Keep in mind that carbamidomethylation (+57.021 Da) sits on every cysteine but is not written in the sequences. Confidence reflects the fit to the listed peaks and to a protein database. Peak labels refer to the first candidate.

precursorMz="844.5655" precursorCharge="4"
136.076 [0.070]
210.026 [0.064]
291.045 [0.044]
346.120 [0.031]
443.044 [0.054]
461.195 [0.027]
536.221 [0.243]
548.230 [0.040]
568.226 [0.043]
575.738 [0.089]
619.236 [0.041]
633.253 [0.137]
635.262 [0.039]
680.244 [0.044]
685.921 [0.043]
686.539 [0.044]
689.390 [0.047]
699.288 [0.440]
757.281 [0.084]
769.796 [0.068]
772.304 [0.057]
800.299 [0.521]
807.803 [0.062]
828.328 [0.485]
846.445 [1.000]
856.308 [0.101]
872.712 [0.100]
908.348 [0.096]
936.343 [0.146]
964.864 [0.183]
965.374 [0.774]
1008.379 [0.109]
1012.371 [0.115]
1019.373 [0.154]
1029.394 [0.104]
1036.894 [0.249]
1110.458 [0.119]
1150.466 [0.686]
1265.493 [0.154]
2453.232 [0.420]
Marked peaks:
536.221,y_5
699.288,y_6
828.328,y_7
1150.466,y_10
575.738,y_10²⁺
1265.493,y_11
633.253,y_11²⁺
800.299,y_14²⁺
936.343,y_17²⁺
964.864,y_18²⁺
1008.379,y_19²⁺
1036.894,y_20²⁺
461.195,b_5
548.230,b_6
635.262,b_7
346.120,internal CGQ
136.076,imm. Y
Top candidate: TGSSQSSCCGQYGSGGSQSCSN(deam)GQHEYGSCGR 90%
Mods: deamidation on N22
Formula: C126H191N45O57S4
Intensity explained: 50%
Bond coverage: 13 of 31
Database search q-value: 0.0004
Observed mass: 3374.233 Da
Order taken from the database: T1-Q5, C8-Y12, G16-Q18, S19-S21, G23-H25, G28-R32

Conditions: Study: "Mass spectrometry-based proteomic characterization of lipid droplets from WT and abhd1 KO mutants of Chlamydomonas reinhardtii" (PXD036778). The sample is from Chlamydomonas reinhardtii. Conditions of this sample: material: isolated lipid droplets; treatment: nitrogen starvation; genotype: abhd1-1 knockout. The sample was digested using trypsin. Instrument of acquisition: Q Exactive HF.